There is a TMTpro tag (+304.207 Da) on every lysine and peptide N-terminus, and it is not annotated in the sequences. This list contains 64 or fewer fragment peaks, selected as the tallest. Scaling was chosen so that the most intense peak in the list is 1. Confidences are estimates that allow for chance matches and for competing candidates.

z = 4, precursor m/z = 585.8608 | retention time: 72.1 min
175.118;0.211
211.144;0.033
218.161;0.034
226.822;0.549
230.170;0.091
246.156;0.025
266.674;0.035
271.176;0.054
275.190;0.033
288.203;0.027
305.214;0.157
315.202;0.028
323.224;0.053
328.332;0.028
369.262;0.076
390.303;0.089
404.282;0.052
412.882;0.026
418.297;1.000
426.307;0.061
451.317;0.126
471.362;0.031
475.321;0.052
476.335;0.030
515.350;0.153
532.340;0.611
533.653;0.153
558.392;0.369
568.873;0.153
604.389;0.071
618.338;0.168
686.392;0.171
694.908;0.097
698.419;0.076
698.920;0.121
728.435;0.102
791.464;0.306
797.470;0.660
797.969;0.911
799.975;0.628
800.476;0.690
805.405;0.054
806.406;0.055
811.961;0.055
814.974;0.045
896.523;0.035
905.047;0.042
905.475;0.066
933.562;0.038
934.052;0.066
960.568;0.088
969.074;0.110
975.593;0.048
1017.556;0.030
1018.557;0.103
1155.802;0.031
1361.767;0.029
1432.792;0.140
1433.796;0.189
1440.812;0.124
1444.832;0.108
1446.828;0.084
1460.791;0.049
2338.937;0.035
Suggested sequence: VAGPIPLPTRINRYTVLR
Conf.: 0.90
Modified residues: only the fixed ones | Molecular formula: C101[13C]7H183N29[15N]2O26 | Calculated monoisotopic mass: 2339.4126 Da | Explained intensity: 36% | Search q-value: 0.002 | Protein's organism: Bdellovibrio bacteriovorus
Interpreted peaks:
175.118;0.211 y_1
211.144;0.033 none
218.161;0.034 none
226.822;0.549 none
230.170;0.091 none
246.156;0.025 none
266.674;0.035 none
271.176;0.054 y_2-NH3
275.190;0.033 none
288.203;0.027 y_2
305.214;0.157 whole tag
315.202;0.028 none
323.224;0.053 none
328.332;0.028 none
369.262;0.076 y_3-H2O
390.303;0.089 none
404.282;0.052 b_1
412.882;0.026 none
418.297;1.000 none
426.307;0.061 none
451.317;0.126 none
471.362;0.031 none
475.321;0.052 b_2
476.335;0.030 none
515.350;0.153 none
532.340;0.611 b_3
533.653;0.153 y_13^3
558.392;0.369 none
568.873;0.153 none
604.389;0.071 none
618.338;0.168 none
686.392;0.171 y_11-NH3^2
694.908;0.097 y_11^2
698.419;0.076 none
698.920;0.121 none
728.435;0.102 none
791.464;0.306 y_13-NH3^2
797.470;0.660 none
797.969;0.911 none
799.975;0.628 y_13^2
800.476;0.690 y_13^2 13C
805.405;0.054 none
806.406;0.055 none
811.961;0.055 none
814.974;0.045 none
896.523;0.035 y_15-NH3^2
905.047;0.042 y_15^2
905.475;0.066 none
933.562;0.038 y_16^2
934.052;0.066 none
960.568;0.088 y_17-NH3^2
969.074;0.110 y_17^2
975.593;0.048 none
1017.556;0.030 none
1018.557;0.103 none
1155.802;0.031 none
1361.767;0.029 none
1432.792;0.140 none
1433.796;0.189 none
1440.812;0.124 none
1444.832;0.108 none
1446.828;0.084 none
1460.791;0.049 none
2338.937;0.035 none

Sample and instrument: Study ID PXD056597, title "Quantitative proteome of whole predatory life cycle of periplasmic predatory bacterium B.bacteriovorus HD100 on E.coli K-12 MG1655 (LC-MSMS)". Sample organism: Bdellovibrio bacteriovorus HD100. Recorded for this sample: strain: HD100 and K-12 MG1655; material: cell pellet; genotype: wild type; medium: Ca/HEPES buffer. Proteolysis: trypsin. The experiment used Orbitrap Fusion Lumos as its mass spectrometer.